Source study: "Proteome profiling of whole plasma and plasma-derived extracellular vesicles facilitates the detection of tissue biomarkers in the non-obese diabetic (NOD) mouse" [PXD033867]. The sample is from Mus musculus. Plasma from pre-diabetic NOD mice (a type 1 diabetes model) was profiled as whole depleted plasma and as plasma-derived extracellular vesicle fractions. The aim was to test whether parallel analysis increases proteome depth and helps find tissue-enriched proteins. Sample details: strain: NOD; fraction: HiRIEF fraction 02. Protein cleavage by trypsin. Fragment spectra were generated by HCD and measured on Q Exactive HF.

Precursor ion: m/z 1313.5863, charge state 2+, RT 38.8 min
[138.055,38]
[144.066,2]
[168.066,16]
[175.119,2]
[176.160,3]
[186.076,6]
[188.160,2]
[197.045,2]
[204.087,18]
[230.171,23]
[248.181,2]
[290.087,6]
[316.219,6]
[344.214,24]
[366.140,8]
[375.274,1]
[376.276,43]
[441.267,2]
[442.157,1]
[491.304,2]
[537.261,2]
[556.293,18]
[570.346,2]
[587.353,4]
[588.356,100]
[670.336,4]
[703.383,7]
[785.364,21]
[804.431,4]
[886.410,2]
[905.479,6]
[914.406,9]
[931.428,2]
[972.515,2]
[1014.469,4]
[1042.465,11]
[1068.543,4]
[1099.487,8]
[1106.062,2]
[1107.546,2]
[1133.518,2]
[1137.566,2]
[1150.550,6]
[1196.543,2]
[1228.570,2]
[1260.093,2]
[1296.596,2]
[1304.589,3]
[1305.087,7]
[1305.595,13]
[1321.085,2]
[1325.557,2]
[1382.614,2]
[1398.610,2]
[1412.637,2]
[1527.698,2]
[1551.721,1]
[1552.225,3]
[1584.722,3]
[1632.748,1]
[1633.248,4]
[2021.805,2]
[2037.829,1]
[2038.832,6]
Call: [TMT6plex]-NPDNDEQGPW[Oxidation]C[Carbamidomethyl]YTTDPDK[TMT6plex]
Est. probability: 0.90
Modifications: a TMT 6/10/11-plex tag on the N-terminus, oxidation on W10, carbamidomethylation on C11 and a TMT 6/10/11-plex tag on K18; Calculated mass: 2625.1695 Da; Protein: Plasminogen (Plg, P20918); Residues: 154-171; Taxon: Mus musculus; Precursor neutral mass: 2625.158 Da; Order taken from the database: none
What each peak is:
376.276 → y1
491.304 → y2
588.356 → y3
703.383 → y4
804.431 → y5
905.479 → y6
1068.543 → y7
1228.570 → y8
1527.698 → y10
1584.722 → y11
344.214 → b1
441.267 → b2
556.293 → b3
670.336 → b4
785.364 → b5
914.406 → b6
1042.465 → b7
1099.487 → b8
1196.543 → b9
1398.610 → b10
2038.832 → b15
570.346 → y3-H2O
1412.637 → y9-H2O
2021.805 → b15-NH3
316.219 → a1
886.410 → a6
1014.469 → a7
1304.589 → precursor-H2O++
1305.087 → precursor-NH3++
442.157 → int. PDND
230.171 → intact tag
1305.595 → precursor-NH3++ isotope